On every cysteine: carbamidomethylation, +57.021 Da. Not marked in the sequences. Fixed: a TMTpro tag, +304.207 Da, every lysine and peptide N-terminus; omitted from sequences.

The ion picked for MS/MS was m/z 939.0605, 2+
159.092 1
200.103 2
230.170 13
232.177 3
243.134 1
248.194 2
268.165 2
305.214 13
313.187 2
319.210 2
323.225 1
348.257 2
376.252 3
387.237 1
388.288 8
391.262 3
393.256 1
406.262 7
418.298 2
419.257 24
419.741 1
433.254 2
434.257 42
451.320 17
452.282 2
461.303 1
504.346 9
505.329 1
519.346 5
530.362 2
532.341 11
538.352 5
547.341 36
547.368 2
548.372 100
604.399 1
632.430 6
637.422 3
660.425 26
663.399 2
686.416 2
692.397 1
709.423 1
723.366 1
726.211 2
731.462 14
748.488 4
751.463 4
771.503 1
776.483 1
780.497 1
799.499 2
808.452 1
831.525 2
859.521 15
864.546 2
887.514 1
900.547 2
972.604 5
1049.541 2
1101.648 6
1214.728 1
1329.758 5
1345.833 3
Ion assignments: y1 (451.320) | y2 (548.372) | y3 (663.399) | y4 (776.483) | b1 (434.257) | b2 (547.341) | b3 (660.425) | b4 (731.462) | b5 (859.521) | b6 (972.604) | b7 (1101.648) | b8 (1214.728) | b9 (1329.758) | y2-H2O (530.362) | y5-H2O (887.514) | a1 (406.262) | a2 (519.346) | a3 (632.430) | a5 (831.525) | int AQ (200.103) | int LE (243.134) | int IAQ (313.187) | whole tag (305.214)
Best match: ELIAQLELDPK
Conf.: strong
Other possibilities: -
Mods: only the fixed ones | Elemental formula: C73[13C]14H147N15[15N]4O25 | Calculated monoisotopic mass: 1876.1167 Da | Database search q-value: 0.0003 | Taxon: Rattus norvegicus | Neutral mass: 1876.106 Da | Residues the ladder does not order: none

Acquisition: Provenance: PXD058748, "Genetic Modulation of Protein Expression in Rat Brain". The sample was prepared from Rattus norvegicus. Experimental condition: material: whole brain. The proteins underwent trypsin digestion. Peptides were fragmented with HCD and the spectra were recorded on Orbitrap Fusion.